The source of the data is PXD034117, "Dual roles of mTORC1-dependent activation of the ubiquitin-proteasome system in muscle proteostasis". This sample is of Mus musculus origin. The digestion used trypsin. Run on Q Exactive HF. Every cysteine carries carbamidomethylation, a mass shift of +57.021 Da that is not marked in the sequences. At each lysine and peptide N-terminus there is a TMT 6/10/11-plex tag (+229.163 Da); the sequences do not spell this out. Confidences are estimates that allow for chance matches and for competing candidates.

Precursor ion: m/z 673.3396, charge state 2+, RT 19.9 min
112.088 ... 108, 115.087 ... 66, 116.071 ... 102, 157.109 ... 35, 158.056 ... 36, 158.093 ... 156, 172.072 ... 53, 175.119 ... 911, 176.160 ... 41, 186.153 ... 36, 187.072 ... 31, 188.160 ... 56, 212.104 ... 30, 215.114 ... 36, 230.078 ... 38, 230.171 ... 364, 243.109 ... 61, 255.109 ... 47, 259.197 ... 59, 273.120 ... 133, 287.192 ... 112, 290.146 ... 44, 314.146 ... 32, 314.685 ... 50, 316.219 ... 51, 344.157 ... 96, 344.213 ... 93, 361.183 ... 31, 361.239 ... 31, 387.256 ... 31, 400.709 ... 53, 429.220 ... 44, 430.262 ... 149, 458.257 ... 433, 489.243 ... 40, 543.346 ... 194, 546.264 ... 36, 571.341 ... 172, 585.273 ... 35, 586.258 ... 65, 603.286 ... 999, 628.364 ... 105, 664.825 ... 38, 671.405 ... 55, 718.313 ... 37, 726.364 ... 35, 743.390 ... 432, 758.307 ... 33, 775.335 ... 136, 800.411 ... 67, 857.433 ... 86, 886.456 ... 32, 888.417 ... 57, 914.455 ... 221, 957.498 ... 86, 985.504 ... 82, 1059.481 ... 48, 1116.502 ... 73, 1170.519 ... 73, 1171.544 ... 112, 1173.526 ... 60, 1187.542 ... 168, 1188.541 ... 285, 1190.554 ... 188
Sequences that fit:
- GGNIGDGGGAADR, 0.99
Mods: only the fixed ones
Chemical formula: C50[13C]4H89N18[15N]O21
Precursor error: +4.6 ppm
Protein's organism: Mus musculus
Precursor neutral mass: 1344.665 Da
Fragment annotation:
112.088 ... 108 immonium R-NH3, 115.087 ... 66 ?, 116.071 ... 102 ?, 157.109 ... 35 y1-H2O, 158.056 ... 36 ?, 158.093 ... 156 y1-NH3, 172.072 ... 53 int(GN), 175.119 ... 911 y1, 176.160 ... 41 ?, 186.153 ... 36 ?, 187.072 ... 31 int(AD), 188.160 ... 56 ?, 212.104 ... 30 ?, 215.114 ... 36 ?, 230.078 ... 38 int(GDG), 230.171 ... 364 cleaved tag, 243.109 ... 61 int(GGGA), 255.109 ... 47 ?, 259.197 ... 59 a1, 273.120 ... 133 y2-NH3, 287.192 ... 112 b1, 290.146 ... 44 y2, 314.146 ... 32 ?, 314.685 ... 50 ?, 316.219 ... 51 a2, 344.157 ... 96 y3-NH3, 344.213 ... 93 b2, 361.183 ... 31 y3, 361.239 ... 31 ?, 387.256 ... 31 ?, 400.709 ... 53 ?, 429.220 ... 44 ?, 430.262 ... 149 a3, 458.257 ... 433 b3, 489.243 ... 40 y5, 543.346 ... 194 a4, 546.264 ... 36 y6, 571.341 ... 172 b4, 585.273 ... 35 y7-H2O, 586.258 ... 65 y7-NH3, 603.286 ... 999 y7, 628.364 ... 105 b5, 664.825 ... 38 p-NH3(2+), 671.405 ... 55 ?, 718.313 ... 37 y8, 726.364 ... 35 b6-NH3, 743.390 ... 432 b6, 758.307 ... 33 y9-NH3, 775.335 ... 136 y9, 800.411 ... 67 b7, 857.433 ... 86 b8, 886.456 ... 32 a9, 888.417 ... 57 y10, 914.455 ... 221 b9, 957.498 ... 86 ?, 985.504 ... 82 ?, 1059.481 ... 48 y12, 1116.502 ... 73 ?, 1170.519 ... 73 ?, 1171.544 ... 112 ?, 1173.526 ... 60 ?, 1187.542 ... 168 ?, 1188.541 ... 285 ?, 1190.554 ... 188 ?